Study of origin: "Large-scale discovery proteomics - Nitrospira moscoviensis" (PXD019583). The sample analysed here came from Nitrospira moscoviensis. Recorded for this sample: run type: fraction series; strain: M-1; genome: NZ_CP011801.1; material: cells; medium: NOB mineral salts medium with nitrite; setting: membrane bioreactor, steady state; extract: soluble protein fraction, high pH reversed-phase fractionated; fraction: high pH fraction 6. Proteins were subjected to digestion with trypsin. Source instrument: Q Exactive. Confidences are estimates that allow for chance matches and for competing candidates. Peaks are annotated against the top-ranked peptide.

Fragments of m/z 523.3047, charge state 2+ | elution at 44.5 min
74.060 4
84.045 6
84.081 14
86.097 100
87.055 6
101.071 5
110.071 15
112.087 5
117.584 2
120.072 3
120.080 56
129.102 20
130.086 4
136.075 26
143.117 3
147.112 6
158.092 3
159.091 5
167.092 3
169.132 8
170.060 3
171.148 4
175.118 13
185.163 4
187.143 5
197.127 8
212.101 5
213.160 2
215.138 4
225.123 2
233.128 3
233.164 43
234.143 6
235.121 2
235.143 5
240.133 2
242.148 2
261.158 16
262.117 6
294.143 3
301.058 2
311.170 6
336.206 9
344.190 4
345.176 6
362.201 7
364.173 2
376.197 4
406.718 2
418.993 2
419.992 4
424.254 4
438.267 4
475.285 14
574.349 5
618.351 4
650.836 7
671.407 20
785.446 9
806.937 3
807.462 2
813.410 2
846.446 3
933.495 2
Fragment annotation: {"y1 +K": 147.112, "y2 +S": 234.143, "y3 +Q": 362.201, "y4 +L": 475.285, "y5 +V": 574.349, "y6 +P": 671.407, "y6(2+)": 336.206, "y7 +N": 785.446, "b2 +IF": 261.158, "y1-18": 129.102, "y1-17": 130.086, "y3-18": 344.190, "y3-17": 345.176, "a2": 233.164, "internal PV-28": 169.132, "internal VL-28": 185.163, "internal PV": 197.127, "internal NP": 212.101, "internal VL": 213.160, "internal LQ": 242.148, "internal FN": 262.117, "internal NPV": 311.170, "internal NPVL": 424.254, "internal PVLQ": 438.267, "imm(Q-17)": 84.045, "imm(K-17)": 84.081, "imm(L/I)": 86.097, "imm(N)": 87.055, "imm(Q)": 101.071, "imm(F)": 120.080}
Rank 1: IFNPVLQSK (almost certain)
PTMs: none
Monoisotopic mass: 1044.5968 Da
Mass error: -1.8 ppm
Explained intensity: 72%
Neutral mass: 1044.595 Da
Order not shown by the fragments: I1-F2